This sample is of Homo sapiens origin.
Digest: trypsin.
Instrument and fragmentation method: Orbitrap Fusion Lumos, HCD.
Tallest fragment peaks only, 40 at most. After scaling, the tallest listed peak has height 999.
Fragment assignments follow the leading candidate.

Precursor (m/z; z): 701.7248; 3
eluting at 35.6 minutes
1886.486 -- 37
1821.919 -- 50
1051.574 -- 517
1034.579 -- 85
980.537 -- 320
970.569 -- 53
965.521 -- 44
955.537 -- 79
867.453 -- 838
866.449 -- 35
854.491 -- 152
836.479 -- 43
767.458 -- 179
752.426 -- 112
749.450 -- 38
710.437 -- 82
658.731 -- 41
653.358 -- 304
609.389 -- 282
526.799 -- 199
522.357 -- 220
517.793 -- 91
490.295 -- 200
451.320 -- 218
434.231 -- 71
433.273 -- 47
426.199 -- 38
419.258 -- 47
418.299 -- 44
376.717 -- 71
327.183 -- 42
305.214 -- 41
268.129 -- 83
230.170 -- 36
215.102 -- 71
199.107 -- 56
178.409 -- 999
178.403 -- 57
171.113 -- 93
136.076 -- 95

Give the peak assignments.
867.453: b5
1051.574: b7
980.537: b6
653.358: b3
609.389: y3
522.357: y2
451.320: y1
490.295: b2
526.799: y8++
767.458: y5
854.491: y6
752.426: b4
136.076: imm(Y)
171.113: internal PT-CO
517.793: y8-H2O++
1034.579: y8-H2O
710.437: y4
955.537: y7
215.102: internal VD
199.107: internal PT
419.258: b1
836.479: y6-H2O
305.214: cleaved tag
749.450: y5-H2O

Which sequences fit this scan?
[TMTpro]-NAYVDLAPTSGTSAK[TMTpro], probability 99%